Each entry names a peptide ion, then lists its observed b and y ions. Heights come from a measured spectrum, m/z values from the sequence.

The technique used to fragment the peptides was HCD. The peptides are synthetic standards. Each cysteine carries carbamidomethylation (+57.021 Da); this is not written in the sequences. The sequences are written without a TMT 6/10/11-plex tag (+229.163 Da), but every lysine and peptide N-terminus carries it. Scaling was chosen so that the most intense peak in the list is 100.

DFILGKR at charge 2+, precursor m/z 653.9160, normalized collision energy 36
m/z: 175.119 Int.: 29 [y1] / m/z: 345.197 Int.: 35 [b1] / m/z: 351.745 Int.: 2 [y4^2] / m/z: 408.287 Int.: 2 [y5^2] / m/z: 481.821 Int.: 100 [y6^2] / m/z: 492.266 Int.: 19 [b2] / m/z: 532.377 Int.: 1 [y2] / m/z: 566.860 Int.: 13 [b6^2] /
m/z: 589.398 Int.: 9 [y3] / m/z: 605.350 Int.: 22 [b3] / m/z: 702.482 Int.: 15 [y4] / m/z: 718.434 Int.: 14 [b4] / m/z: 775.455 Int.: 4 [b5] / m/z: 815.566 Int.: 9 [y5] / m/z: 962.635 Int.: 32 [y6]

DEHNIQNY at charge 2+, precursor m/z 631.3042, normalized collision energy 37
m/z: 182.081 Int.: 5 [y1] / m/z: 296.124 Int.: 2 [y2] / m/z: 345.197 Int.: 10 [b1] / m/z: 363.174 Int.: 100 [b4^2] / m/z: 419.716 Int.: 16 [b5^2] / m/z: 474.240 Int.: 23 [b2] / m/z: 483.746 Int.: 7 [b6^2] / m/z: 540.767 Int.: 1 [b7^2] /
m/z: 611.299 Int.: 34 [b3] / m/z: 725.342 Int.: 37 [b4] / m/z: 838.426 Int.: 10 [b5] / m/z: 966.484 Int.: 3 [b6]

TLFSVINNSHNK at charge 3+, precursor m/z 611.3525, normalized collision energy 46
m/z: 314.192 Int.: 10 [y3^2] / m/z: 331.218 Int.: 33 [b1] / m/z: 357.708 Int.: 2 [y4^2] / m/z: 376.276 Int.: 43 [y1] / m/z: 444.302 Int.: 57 [b2] / m/z: 490.319 Int.: 71 [y2] / m/z: 591.370 Int.: 62 [b3] / m/z: 627.378 Int.: 14 [y3] /
m/z: 678.402 Int.: 100 [b4] / m/z: 714.410 Int.: 7 [y4] / m/z: 777.471 Int.: 34 [b5] / m/z: 828.453 Int.: 3 [y5] / m/z: 890.555 Int.: 11 [b6] / m/z: 942.495 Int.: 3 [y6] / m/z: 1004.598 Int.: 4 [b7] / m/z: 1118.641 Int.: 1 [b8]

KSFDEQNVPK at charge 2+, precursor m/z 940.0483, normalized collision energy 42
m/z: 376.276 Int.: 19 [y1] / m/z: 473.328 Int.: 100 [y2] / m/z: 533.303 Int.: 5 [b5^2] / m/z: 572.397 Int.: 6 [y3] / m/z: 587.428 Int.: 24 [b1] / m/z: 597.332 Int.: 12 [b6^2] / m/z: 654.353 Int.: 16 [b7^2] / m/z: 674.460 Int.: 5 [b2] /
m/z: 686.440 Int.: 2 [y4] / m/z: 752.414 Int.: 2 [b9^2] / m/z: 821.529 Int.: 4 [b3] / m/z: 936.555 Int.: 34 [b4] / m/z: 943.541 Int.: 3 [y6] / m/z: 1065.598 Int.: 9 [b5] / m/z: 1193.657 Int.: 8 [b6] / m/z: 1307.700 Int.: 24 [b7] /
m/z: 1406.768 Int.: 3 [b8]

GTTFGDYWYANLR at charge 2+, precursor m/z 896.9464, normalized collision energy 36
m/z: 175.119 Int.: 75 [y1] / m/z: 287.192 Int.: 33 [b1] / m/z: 288.203 Int.: 18 [y2] / m/z: 388.239 Int.: 32 [b2] / m/z: 402.246 Int.: 12 [y3] / m/z: 473.283 Int.: 16 [y4] / m/z: 489.287 Int.: 33 [b3] / m/z: 579.272 Int.: 13 [y9^2] /
m/z: 636.346 Int.: 31 [y5] / m/z: 693.377 Int.: 9 [b5] / m/z: 808.404 Int.: 100 [b6] / m/z: 822.426 Int.: 11 [y6] / m/z: 971.467 Int.: 54 [b7] / m/z: 985.489 Int.: 80 [y7] / m/z: 1100.516 Int.: 4 [y8] / m/z: 1157.537 Int.: 34 [y9] /
m/z: 1304.606 Int.: 7 [y10] / m/z: 1320.610 Int.: 5 [b9] / m/z: 1391.647 Int.: 3 [b10] / m/z: 1405.654 Int.: 5 [y11] / m/z: 1505.690 Int.: 1 [b11] / m/z: 1506.701 Int.: 1 [y12] / m/z: 1618.774 Int.: 1 [b12]

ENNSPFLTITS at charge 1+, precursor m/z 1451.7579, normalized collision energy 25
m/z: 359.213 Int.: 7 [b1] / m/z: 473.256 Int.: 7 [b2] / m/z: 587.299 Int.: 23 [b3] / m/z: 674.331 Int.: 100 [b4] / m/z: 771.383 Int.: 2 [b5] / m/z: 778.435 Int.: 16 [y7] / m/z: 918.452 Int.: 37 [b6] / m/z: 1031.536 Int.: 95 [b7] /
m/z: 1132.584 Int.: 77 [b8] / m/z: 1245.668 Int.: 91 [b9] / m/z: 1346.715 Int.: 57 [b10]

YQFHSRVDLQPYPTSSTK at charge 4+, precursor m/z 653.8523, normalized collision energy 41
m/z: 350.189 Int.: 2 [b6^3] / m/z: 376.276 Int.: 26 [y1] / m/z: 393.234 Int.: 5 [b1] / m/z: 403.213 Int.: 3 [b4^2] / m/z: 421.554 Int.: 29 [b8^3] / m/z: 425.248 Int.: 4 [y6^2] / m/z: 459.249 Int.: 5 [b9^3] / m/z: 477.323 Int.: 19 [y2] /
m/z: 501.935 Int.: 10 [b10^3] / m/z: 521.292 Int.: 8 [b2] / m/z: 524.780 Int.: 6 [b6^2] / m/z: 564.355 Int.: 20 [y3] / m/z: 574.314 Int.: 3 [b7^2] / m/z: 631.828 Int.: 100 [b8^2] / m/z: 651.387 Int.: 31 [y4] / m/z: 668.361 Int.: 8 [b3] /
m/z: 688.370 Int.: 38 [b9^2] / m/z: 752.399 Int.: 88 [b10^2] / m/z: 800.925 Int.: 12 [b11^2] / m/z: 849.488 Int.: 43 [y6] / m/z: 882.457 Int.: 6 [b12^2]

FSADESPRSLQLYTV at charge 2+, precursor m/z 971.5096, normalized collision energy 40
m/z: 118.086 Int.: 2 [y1] / m/z: 219.134 Int.: 21 [y2] / m/z: 377.239 Int.: 66 [b1] / m/z: 382.197 Int.: 3 [y3] / m/z: 464.271 Int.: 36 [b2] / m/z: 535.308 Int.: 18 [b3] / m/z: 560.285 Int.: 13 [b8^2] / m/z: 603.801 Int.: 5 [b9^2] /
m/z: 646.846 Int.: 4 [y11^2] / m/z: 650.335 Int.: 100 [b4] / m/z: 660.343 Int.: 10 [b10^2] / m/z: 724.373 Int.: 23 [b11^2] / m/z: 779.377 Int.: 44 [b5] / m/z: 780.915 Int.: 11 [b12^2] / m/z: 862.446 Int.: 7 [b13^2] / m/z: 866.409 Int.: 73 [b6] /
m/z: 963.462 Int.: 7 [b7] / m/z: 1076.610 Int.: 17 [y9] / m/z: 1163.642 Int.: 22 [y10] / m/z: 1292.684 Int.: 33 [y11] / m/z: 1319.679 Int.: 4 [b10] / m/z: 1478.749 Int.: 4 [y13] / m/z: 1565.781 Int.: 9 [y14]